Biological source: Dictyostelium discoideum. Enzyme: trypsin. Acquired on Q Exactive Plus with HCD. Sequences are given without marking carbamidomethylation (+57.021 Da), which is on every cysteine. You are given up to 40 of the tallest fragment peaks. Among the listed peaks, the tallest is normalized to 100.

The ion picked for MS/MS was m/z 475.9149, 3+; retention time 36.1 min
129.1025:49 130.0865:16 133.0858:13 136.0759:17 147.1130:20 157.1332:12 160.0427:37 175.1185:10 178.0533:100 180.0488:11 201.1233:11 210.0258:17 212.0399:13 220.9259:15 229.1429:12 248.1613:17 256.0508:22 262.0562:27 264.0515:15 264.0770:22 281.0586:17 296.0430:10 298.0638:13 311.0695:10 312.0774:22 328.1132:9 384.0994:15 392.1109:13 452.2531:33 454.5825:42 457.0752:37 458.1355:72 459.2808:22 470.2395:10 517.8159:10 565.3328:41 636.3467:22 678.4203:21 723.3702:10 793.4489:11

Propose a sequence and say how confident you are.
M(+15.99)EDIKEVLGFTK
ID confidence: near certain, 99%

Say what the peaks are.
y1-H2O+ = 129.1025; y1-NH3+ = 130.0865; y1+ = 147.1130; y2+ = 248.1613; b3-CH4SO+ = 328.1132; b3+ = 392.1109; y4+ = 452.2531; parent-CH4SO+++ = 454.5825; parent-NH3+++ = 470.2395; y9++ = 517.8159; y5+ = 565.3328; y7+ = 793.4489

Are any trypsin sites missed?
Cleavage did not occur after K5; the total is 1.

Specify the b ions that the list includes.
b3.